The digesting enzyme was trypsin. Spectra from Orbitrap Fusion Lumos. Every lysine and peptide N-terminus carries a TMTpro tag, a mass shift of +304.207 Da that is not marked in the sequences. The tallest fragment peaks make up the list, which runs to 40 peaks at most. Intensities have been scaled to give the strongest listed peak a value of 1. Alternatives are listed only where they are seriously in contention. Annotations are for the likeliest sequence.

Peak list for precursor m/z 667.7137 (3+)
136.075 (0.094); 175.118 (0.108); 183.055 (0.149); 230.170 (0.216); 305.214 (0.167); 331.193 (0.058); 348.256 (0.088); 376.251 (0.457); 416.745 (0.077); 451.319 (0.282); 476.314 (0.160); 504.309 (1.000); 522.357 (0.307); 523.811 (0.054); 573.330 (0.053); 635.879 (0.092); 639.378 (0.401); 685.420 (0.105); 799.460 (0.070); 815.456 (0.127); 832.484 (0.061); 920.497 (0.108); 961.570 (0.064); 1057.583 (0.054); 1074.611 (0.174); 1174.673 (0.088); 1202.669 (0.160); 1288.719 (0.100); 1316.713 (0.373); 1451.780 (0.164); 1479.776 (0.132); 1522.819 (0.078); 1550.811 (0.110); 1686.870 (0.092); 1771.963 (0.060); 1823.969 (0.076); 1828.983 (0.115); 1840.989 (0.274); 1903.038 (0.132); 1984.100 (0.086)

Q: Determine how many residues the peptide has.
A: A total of 11 residues.

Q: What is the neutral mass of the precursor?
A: 2000.119 Da, obtained as 3 × (m/z − 1.00728).

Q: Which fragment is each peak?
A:
* 451.319 = y(1) +K
* 522.357 = y(2) +A
* 685.420 = y(3) +Y
* 799.460 = y(4) +N
* 832.484 = b(4)
* 416.745 = b(4)++
* 1074.611 = b(6) +IE
* 1202.669 = b(7) +Q
* 1316.713 = b(8) +N
* 1479.776 = b(9) +Y
* 1550.811 = b(10) +A
* 573.330 = b(2)-NH3
* 815.456 = b(4)-NH3
* 1057.583 = b(6)-NH3
* 1174.673 = a(7)
* 1288.719 = a(8)
* 1451.780 = a(9)
* 1522.819 = a(10)
* 136.075 = Imm-Y
* 305.214 = tag ion

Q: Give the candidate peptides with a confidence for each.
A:
  ERIEIEQNYAK [confident, 99%]

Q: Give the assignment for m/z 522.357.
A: m/z 522.357, ion y(2), the last 2 residues (AK), charge 1+.

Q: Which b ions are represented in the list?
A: b4, b6, b7, b8, b9 and b10.